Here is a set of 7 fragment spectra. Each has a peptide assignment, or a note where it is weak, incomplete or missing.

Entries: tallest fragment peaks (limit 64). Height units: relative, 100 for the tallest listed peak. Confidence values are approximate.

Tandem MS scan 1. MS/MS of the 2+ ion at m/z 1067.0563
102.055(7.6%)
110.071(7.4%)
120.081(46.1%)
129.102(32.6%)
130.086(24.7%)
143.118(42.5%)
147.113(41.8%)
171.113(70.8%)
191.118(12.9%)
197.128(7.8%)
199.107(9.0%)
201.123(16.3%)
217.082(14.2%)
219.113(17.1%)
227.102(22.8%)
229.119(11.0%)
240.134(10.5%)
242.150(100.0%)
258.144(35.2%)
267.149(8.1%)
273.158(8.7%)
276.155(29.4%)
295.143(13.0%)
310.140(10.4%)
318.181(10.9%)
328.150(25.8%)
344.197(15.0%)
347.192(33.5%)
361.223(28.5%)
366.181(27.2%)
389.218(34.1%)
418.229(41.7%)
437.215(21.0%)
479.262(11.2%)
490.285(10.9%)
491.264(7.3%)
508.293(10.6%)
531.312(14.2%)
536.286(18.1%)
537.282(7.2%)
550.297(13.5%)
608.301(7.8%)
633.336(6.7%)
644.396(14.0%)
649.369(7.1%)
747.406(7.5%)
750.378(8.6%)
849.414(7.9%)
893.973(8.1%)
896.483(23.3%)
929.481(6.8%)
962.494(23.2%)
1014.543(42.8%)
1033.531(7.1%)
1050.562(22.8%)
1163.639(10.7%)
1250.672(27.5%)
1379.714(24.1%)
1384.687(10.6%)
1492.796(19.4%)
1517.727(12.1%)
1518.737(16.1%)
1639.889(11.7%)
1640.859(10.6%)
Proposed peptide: AVAFFLESIAM[+57.0215]HDIIAAEK - 50%; else AVAFFLE[+57.0215]SIAMHDIIAAEK - 25%
Fragment annotation (best match): imm E at 102.055, imm H at 110.071, imm F at 120.081, y(1)-18 at 129.102, y(1)-17 at 130.086, a(2) at 143.118, y(1) at 147.113, b(2) at 171.113, int AF-28 at 191.118, int SI at 201.123, int ES at 217.082, int AF at 219.113, int DI at 229.119, b(3) at 242.150, y(2)-18 at 258.144, int FF-28 at 267.149, y(2) at 276.155, int FF at 295.143, int VAF at 318.181, y(3) at 347.192, a(4) at 361.223, int AFF at 366.181, b(4) at 389.218, y(4) at 418.229, int AFFL at 479.262, a(5) at 508.293, y(5) at 531.312, b(5) at 536.286, y(6) at 644.396, b(6) at 649.369, y(8) at 896.483, b(17)^2 at 929.481

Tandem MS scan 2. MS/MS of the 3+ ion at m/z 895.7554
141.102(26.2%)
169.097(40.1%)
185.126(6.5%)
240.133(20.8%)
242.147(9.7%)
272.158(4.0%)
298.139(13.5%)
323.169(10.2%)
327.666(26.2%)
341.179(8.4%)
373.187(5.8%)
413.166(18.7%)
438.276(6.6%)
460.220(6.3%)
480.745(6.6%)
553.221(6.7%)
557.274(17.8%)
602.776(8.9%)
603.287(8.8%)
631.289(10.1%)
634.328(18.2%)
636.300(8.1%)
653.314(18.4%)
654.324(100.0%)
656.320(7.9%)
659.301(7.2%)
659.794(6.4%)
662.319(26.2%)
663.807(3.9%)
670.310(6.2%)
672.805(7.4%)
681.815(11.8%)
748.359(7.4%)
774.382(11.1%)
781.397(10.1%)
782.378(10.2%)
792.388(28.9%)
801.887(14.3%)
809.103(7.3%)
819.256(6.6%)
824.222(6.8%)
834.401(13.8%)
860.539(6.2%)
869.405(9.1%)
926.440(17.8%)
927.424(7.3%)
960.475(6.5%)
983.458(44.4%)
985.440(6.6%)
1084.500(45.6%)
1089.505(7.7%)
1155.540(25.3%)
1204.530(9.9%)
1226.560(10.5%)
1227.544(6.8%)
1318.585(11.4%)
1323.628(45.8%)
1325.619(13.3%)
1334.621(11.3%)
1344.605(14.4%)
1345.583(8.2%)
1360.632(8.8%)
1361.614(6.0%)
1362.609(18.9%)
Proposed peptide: R[+10.0083]K[+8.0142]SEDGTPAEDGTPAATGGSQPPSMGR[+10.0083] - 99%
Modified residues: a heavy SILAC label on R1, a heavy SILAC label on K2 and a heavy SILAC label on R27
Mass error: -0.4 ppm
Cleavages seen: 19 of 26
Stretches of unproven order: R1-D5, G6-T7, P8-A9, E10-D11
Fragment annotation: int PA-28 at 141.102, int PA at 169.097, y(1) at 185.126, int PAA at 240.133, y(2) at 242.147, int PAE at 298.139, int QPP at 323.169, y(6)^2 at 327.666, int TPAA at 341.179, y(3) at 373.187, int PAED at 413.166, y(4) at 460.220, b(9)^2 at 480.745, y(5) at 557.274, b(11)^2 at 602.776, b(12)^2 at 631.289, b(5) at 634.328, y(14)-18^2 at 653.314, y(6) at 654.324, y(14)^2 at 662.319, b(13)-18^2 at 672.805, b(13)^2 at 681.815, b(7)-18 at 774.382, y(7) at 782.378, b(7) at 792.388, y(8) at 869.405, y(9) at 926.440, b(9) at 960.475, y(10) at 983.458, y(11) at 1084.500, y(12) at 1155.540, y(13) at 1226.560, y(14) at 1323.628, a(13) at 1334.621, b(13)-18 at 1344.605, b(13)-17 at 1345.583, b(13) at 1362.609

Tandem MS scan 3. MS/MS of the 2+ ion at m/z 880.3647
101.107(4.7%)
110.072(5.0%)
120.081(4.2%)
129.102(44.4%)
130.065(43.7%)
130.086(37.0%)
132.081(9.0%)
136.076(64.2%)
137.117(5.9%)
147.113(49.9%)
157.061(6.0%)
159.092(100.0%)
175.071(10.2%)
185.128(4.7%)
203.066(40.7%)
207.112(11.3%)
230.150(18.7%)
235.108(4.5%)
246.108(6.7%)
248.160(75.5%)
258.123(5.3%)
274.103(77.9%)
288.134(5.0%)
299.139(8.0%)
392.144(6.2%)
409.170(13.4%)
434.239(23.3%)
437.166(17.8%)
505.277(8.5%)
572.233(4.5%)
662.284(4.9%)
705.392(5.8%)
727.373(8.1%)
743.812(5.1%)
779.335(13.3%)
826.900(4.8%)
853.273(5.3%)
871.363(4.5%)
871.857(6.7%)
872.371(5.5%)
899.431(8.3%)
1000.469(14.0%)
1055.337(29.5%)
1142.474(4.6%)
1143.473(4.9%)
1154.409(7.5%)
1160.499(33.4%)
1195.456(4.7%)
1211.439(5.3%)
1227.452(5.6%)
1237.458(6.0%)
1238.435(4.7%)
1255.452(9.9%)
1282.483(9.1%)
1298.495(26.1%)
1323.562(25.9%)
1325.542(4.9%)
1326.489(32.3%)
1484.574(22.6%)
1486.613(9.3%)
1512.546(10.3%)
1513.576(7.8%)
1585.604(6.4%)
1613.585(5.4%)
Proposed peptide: SDAYYC[+57.0215]TGDVTAWTK + a sodium ion in place of a proton (+21.982 Da) (site open) - 90%
Fragment annotation: imm K at 101.107, y(1)-18 at 129.102, y(1)-17 at 130.086, imm Y at 136.076, y(1) at 147.113, imm W at 159.092, a(2) at 175.071, b(2) at 203.066, int AY-28 at 207.112, y(2)-18 at 230.150, int AY at 235.108, a(3) at 246.108, y(2) at 248.160, int AW at 258.123, b(3) at 274.103, int WT at 288.134, a(4) at 409.170, y(3) at 434.239, b(4) at 437.166, y(4) at 505.277, y(11)^2 at 662.284, y(6) at 705.392, y(12)^2 at 743.812, y(13)^2 at 779.335, precursor-18^2 at 871.363, precursor-17^2 at 871.857, y(9) at 1000.469, b(9) at 1055.337, y(10)-17 at 1143.473, b(10) at 1154.409, y(10) at 1160.499, a(11) at 1227.452, b(11) at 1255.452, a(12) at 1298.495, y(11) at 1323.562, b(12) at 1326.489, y(12) at 1486.613

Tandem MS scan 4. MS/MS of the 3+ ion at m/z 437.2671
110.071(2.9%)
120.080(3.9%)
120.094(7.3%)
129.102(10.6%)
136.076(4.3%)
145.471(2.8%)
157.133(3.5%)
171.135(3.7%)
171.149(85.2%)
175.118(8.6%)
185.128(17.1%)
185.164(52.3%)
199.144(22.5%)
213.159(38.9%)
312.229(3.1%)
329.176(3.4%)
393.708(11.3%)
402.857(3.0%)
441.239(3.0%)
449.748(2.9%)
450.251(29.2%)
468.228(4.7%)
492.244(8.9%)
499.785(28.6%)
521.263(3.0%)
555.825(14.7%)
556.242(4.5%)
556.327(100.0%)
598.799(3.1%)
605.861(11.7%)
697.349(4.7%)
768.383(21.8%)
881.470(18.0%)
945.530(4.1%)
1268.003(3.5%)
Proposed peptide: VVLVLAGR[+10.0083]YSGR[+10.0083] - 99%
Modified residues: a heavy SILAC label on R8 and a heavy SILAC label on R12
Mass error: +1.1 ppm
Cleavages seen: 8 of 11
Stretches of unproven order: A6-R8, S10-G11
Fragment annotation: imm Y at 136.076, a(2) at 171.149, y(1) at 185.128, int VL-28 at 185.164, b(2) at 199.144, int VL at 213.159, b(3) at 312.229, y(3) at 329.176, y(7)^2 at 393.708, y(8)-18^2 at 441.239, y(8)^2 at 450.251, y(4) at 492.244, y(9)^2 at 499.785, y(10)^2 at 556.327, y(11)^2 at 605.861

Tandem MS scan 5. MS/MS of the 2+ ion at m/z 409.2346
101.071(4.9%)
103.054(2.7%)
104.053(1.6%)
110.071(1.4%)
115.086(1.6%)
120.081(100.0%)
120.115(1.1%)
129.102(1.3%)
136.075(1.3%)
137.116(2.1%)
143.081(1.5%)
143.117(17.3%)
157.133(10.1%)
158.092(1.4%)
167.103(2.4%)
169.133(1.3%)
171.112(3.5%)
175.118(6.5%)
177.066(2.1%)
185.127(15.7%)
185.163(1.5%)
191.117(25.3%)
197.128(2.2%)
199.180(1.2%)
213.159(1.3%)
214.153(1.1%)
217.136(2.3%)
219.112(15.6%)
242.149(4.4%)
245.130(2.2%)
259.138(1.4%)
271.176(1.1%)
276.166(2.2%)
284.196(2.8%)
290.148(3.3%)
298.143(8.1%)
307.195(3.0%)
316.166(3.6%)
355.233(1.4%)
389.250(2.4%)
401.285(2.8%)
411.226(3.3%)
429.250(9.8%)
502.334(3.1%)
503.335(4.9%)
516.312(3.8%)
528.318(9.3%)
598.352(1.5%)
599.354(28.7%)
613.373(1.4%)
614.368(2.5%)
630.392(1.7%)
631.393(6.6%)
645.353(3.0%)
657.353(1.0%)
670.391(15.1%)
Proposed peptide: FAAVIMR[+10.0083] - 99%
Modified residues: a heavy SILAC label on R7
Mass error: -1.1 ppm
Cleavages seen: 6 of 6
Stretches of unproven order: none
Fragment annotation: imm M at 104.053, int AA-28 at 115.086, imm F at 120.081, int AA at 143.081, int AV-28 at 143.117, int AV at 171.112, y(1) at 185.127, int VI-28 at 185.163, a(2) at 191.117, int VI at 213.159, int IM-28 at 217.136, b(2) at 219.112, int AAV at 242.149, int IM at 245.130, int AVI at 284.196, b(3) at 290.148, y(2) at 316.166, int AAVI at 355.233, y(3) at 429.250, y(4) at 528.318, y(5) at 599.354, y(6) at 670.391

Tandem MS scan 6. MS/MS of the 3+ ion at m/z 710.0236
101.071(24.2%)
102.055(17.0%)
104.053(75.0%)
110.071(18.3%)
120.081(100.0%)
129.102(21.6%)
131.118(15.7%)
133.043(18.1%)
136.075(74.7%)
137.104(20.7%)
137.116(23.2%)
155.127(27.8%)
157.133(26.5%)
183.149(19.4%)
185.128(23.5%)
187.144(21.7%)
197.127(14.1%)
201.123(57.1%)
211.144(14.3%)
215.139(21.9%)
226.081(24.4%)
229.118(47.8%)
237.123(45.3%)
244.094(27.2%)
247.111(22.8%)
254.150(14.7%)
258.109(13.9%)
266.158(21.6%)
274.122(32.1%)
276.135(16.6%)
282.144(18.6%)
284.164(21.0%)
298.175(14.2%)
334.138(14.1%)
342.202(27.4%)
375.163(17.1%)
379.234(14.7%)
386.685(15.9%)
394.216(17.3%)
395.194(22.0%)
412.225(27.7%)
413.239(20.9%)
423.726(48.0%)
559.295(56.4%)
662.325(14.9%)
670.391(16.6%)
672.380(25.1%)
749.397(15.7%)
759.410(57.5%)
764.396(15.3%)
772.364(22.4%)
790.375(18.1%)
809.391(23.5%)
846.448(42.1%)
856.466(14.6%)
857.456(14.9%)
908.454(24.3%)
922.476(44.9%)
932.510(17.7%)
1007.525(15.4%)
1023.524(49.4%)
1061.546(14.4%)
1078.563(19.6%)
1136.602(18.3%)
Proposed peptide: IC[+57.0215]TLSQSMAITYSLFQEK[+8.0142] - 99%
Modified residues: carbamidomethylation on C2 and a heavy SILAC label on K18
Mass error: +0.8 ppm
Cleavages seen: 12 of 17
Stretches of unproven order: I1-C2, L4-S7, M8-A9
Fragment annotation: imm Q at 101.071, imm E at 102.055, imm M at 104.053, imm F at 120.081, imm C(cam) at 133.043, imm Y at 136.075, y(1)-18 at 137.116, y(1) at 155.127, int AI-28 at 157.133, int AI at 185.128, int TL-28 at 187.144, int TL-18 at 197.127, int LS at 201.123, int TL at 215.139, int QE at 258.109, y(2)-18 at 266.158, b(2) at 274.122, int FQ at 276.135, y(2) at 284.164, b(3) at 375.163, y(3)-18 at 394.216, y(3) at 412.225, y(4) at 559.295, y(5) at 672.380, y(6) at 759.410, b(7)-18 at 772.364, b(7) at 790.375, y(7) at 922.476, y(8) at 1023.524, y(9) at 1136.602

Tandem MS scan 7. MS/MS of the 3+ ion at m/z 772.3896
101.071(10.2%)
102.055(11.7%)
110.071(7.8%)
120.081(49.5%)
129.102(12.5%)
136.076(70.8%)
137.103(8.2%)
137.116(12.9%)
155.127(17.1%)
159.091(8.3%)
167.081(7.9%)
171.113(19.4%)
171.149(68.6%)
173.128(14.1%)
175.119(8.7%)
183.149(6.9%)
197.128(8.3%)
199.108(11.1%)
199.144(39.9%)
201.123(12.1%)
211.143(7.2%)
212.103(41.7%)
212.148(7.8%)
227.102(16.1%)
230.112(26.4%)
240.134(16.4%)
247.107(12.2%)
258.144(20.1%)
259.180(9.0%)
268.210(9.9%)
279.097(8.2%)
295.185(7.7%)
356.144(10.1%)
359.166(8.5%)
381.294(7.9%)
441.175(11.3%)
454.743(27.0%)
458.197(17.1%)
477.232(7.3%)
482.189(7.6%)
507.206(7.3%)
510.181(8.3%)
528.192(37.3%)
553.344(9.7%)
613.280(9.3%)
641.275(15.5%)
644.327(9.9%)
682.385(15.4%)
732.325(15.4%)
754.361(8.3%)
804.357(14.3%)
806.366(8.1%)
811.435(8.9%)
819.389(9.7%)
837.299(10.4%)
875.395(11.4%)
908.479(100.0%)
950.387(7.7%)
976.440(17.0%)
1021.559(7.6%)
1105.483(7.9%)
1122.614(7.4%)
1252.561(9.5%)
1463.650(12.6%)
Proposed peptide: VVYDLDNPNYTIPEEGDILK[+8.0142] - 99%
Modified residues: a heavy SILAC label on K20
Mass error: +0.4 ppm
Cleavages seen: 12 of 19
Stretches of unproven order: Y3-D4, L5-N7, P8-Y10, G16-D17
Fragment annotation: imm E at 102.055, imm Y at 136.076, y(1)-18 at 137.116, y(1) at 155.127, a(2) at 171.149, b(2) at 199.144, y(2) at 268.210, int PEE at 356.144, y(3) at 381.294, int DNPN at 441.175, y(8)^2 at 454.743, b(4) at 477.232, int YDLD at 507.206, int PEEGD at 528.192, y(5) at 553.344, int PEEGDI at 641.275, y(6) at 682.385, y(7) at 811.435, b(7) at 819.389, y(8) at 908.479, y(9) at 1021.559, y(10) at 1122.614

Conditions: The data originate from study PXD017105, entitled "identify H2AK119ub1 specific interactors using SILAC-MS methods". The sample under study is from Homo sapiens. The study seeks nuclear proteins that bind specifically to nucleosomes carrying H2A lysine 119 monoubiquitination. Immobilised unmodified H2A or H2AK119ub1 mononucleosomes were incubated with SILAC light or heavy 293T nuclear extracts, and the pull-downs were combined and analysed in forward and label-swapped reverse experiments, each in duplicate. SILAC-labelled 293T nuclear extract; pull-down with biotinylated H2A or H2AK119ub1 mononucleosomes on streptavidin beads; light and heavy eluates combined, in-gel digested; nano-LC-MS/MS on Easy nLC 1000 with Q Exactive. The sample: strain: HEK293T; material: nuclear extract pull-down; extract: mononucleosome pull-down, in-gel digest; bait: H2AK119ub1 mononucleosome and unmodified H2A mononucleosome mixed. The digesting enzyme was trypsin. Spectra from Q Exactive, fragmentation method HCD.